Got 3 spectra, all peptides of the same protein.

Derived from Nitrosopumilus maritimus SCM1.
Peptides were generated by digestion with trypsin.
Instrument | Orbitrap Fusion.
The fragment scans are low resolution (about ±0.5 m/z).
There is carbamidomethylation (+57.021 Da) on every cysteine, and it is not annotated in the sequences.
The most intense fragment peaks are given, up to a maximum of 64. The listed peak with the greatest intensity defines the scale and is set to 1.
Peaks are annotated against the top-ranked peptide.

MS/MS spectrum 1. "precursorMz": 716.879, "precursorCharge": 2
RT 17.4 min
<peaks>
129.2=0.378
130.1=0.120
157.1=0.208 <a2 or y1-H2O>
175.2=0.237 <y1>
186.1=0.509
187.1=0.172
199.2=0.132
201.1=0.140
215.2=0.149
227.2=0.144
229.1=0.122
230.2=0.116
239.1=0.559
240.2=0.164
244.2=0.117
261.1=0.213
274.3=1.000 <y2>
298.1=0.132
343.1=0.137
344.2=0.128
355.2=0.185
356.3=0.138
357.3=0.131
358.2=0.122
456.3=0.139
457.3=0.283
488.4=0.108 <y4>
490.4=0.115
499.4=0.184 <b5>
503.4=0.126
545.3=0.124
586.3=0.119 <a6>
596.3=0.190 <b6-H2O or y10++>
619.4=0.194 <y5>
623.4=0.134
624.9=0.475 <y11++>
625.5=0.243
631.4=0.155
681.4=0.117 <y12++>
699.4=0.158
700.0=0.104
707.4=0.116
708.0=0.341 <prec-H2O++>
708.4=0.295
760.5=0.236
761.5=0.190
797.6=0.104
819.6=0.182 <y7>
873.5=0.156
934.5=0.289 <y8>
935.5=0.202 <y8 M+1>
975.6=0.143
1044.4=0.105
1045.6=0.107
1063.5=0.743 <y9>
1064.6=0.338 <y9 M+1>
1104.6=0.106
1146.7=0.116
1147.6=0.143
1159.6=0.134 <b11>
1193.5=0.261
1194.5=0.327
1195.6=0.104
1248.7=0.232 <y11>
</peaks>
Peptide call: ALGKEDTVMVDVR
Assignment confidence: 0.99
Could also be: none in contention

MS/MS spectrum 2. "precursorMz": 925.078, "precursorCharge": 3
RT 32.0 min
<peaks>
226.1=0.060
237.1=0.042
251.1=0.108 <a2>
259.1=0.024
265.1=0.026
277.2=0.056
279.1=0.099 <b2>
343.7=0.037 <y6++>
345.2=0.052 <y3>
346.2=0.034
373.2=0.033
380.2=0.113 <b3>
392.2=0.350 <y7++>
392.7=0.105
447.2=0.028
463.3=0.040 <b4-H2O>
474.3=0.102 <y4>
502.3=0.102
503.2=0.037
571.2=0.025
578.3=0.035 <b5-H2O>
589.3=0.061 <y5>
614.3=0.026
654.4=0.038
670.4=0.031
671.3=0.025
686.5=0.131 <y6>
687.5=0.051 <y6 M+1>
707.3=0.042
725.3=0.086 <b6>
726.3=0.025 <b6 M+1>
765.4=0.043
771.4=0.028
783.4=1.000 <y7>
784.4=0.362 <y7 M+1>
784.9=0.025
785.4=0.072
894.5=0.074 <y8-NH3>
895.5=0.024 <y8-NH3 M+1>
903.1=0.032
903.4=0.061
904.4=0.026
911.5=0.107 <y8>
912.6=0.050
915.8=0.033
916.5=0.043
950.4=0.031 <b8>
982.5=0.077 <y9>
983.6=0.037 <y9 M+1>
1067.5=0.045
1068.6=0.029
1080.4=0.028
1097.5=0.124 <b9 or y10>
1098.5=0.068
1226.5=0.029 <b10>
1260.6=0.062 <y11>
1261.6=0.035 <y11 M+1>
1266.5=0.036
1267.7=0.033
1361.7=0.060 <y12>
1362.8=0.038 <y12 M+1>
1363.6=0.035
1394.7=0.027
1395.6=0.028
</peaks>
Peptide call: DYTTDEPQFESVTYDAQPPDEGLR
Assignment confidence: 0.99
Could also be: none in contention

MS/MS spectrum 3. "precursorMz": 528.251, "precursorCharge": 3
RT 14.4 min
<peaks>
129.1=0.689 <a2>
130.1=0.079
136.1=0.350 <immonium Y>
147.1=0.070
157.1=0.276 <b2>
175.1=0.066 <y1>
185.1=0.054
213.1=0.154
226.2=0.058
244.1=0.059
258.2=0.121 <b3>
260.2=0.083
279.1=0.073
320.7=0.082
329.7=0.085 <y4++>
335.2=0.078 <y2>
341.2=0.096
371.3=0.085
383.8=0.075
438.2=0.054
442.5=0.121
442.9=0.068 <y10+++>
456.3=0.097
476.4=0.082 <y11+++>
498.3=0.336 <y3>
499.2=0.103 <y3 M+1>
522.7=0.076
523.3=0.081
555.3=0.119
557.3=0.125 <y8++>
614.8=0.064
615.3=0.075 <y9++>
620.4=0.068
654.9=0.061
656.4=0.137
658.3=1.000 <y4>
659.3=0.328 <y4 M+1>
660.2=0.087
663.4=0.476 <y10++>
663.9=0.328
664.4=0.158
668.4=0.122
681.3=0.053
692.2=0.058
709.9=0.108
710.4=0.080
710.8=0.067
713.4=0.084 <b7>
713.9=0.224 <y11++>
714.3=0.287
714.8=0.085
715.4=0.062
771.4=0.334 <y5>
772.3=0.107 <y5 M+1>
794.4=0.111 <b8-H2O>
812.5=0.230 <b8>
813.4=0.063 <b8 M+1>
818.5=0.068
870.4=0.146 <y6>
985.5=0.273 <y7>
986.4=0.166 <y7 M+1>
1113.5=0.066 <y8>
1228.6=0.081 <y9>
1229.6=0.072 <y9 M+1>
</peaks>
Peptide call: GVTPDKDVICYCR
Assignment confidence: 0.99
Could also be: none in contention

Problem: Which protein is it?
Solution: Sulfurtransferase (Nmar_0441, A9A5D8).

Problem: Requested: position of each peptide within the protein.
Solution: DYTTDEPQFESVTYDAQPPDEGLR (125-148), ALGKEDTVMVDVR (157-169), GVTPDKDVICYCR (228-240).

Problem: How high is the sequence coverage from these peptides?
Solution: covered=50; length=281 residues; coverage=18%